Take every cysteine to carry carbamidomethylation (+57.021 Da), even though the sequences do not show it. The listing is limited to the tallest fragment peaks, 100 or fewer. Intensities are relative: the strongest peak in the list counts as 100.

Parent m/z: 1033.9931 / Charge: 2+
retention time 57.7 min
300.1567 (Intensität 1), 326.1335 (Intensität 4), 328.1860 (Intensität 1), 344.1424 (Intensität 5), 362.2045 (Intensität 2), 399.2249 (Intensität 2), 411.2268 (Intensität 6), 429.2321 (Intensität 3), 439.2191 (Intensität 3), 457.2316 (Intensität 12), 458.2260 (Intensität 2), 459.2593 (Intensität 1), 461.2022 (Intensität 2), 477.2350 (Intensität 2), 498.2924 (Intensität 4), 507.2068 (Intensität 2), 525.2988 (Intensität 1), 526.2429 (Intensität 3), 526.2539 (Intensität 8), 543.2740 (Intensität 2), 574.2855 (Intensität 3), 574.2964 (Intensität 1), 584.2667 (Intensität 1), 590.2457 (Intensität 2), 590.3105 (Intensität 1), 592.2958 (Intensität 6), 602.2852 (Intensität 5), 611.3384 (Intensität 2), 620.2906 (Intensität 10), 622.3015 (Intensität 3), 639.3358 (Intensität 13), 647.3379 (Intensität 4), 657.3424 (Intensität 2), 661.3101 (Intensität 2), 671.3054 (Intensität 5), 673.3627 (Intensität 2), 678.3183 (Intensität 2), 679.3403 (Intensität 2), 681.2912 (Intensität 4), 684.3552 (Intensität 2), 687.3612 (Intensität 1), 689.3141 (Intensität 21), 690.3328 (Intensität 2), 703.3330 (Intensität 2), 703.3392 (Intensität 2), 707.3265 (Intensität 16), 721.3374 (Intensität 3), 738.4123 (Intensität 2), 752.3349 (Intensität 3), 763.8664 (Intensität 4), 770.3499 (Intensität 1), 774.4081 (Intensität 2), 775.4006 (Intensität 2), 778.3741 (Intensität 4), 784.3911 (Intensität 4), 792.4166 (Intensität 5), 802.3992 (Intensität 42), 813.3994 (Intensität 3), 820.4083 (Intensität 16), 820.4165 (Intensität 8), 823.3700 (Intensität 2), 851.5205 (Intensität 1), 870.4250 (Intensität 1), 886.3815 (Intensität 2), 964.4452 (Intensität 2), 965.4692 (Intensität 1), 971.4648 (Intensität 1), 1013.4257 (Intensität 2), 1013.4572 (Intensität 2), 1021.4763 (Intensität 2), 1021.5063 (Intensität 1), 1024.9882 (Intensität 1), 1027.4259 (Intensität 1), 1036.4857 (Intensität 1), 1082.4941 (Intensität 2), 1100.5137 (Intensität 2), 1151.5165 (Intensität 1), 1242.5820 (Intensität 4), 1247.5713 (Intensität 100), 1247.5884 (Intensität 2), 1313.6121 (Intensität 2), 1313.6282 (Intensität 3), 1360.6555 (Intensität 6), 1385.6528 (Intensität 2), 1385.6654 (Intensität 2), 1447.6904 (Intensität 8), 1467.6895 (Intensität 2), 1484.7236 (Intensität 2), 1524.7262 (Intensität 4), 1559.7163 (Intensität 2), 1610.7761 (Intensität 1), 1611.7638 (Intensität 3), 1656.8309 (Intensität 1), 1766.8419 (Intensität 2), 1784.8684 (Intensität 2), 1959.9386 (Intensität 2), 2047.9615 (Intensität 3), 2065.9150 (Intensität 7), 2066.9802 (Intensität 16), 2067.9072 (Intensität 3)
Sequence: EVDIYSIPEGWMGLDAGSK [0.99]
Chemical formula: C92H139N21O31S
Monoisotopic mass: 2065.9667 Da
Mass error: +2.4 ppm
Explained intensity: 61%
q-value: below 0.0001
Source protein: Phosphoglycerate kinase (pgk, A0A3M7LE31)
Location: 281-299
Organism: Chryseobacterium nematophagum
Observed mass: 2065.972 Da
Labelled peaks:
mz,ion
362.2045,y4
477.2350,y5
590.3105,y6
647.3379,y7
778.3741,y8
964.4452,y9
1021.4763,y10
1247.5713,y12
1360.6555,y13
1447.6904,y14
1610.7761,y15
344.1424,b3
457.2316,b4
620.2906,b5
707.3265,b6
820.4083,b7
326.1335,b3-H2O
439.2191,b4-H2O
602.2852,b5-H2O
689.3141,b6-H2O
802.3992,b7-H2O
429.2321,a4
592.2958,a5
792.4166,a7
1024.9882,precursor-H2O 2+
2066.9802,precursor
300.1567,LDA internal
328.1860,VDI internal

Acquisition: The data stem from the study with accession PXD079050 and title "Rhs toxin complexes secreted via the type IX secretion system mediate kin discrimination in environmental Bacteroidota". The origin of the sample is Chryseobacterium nematophagum. The study asks how Rhs toxin complexes (RtnA, RtnB, RtnC) of Chryseobacterium nematophagum are secreted and whether secretion depends on the type IX secretion system. Culture supernatant proteins (secretomes) from wild type and a T9SS mutant were compared by label-free proteomics, three replicates each. Recorded for this sample: material: culture supernatant (secreted proteins); time: overnight culture; extract: TCA precipitation. Enzyme: trypsin. Instrument: timsTOF HT.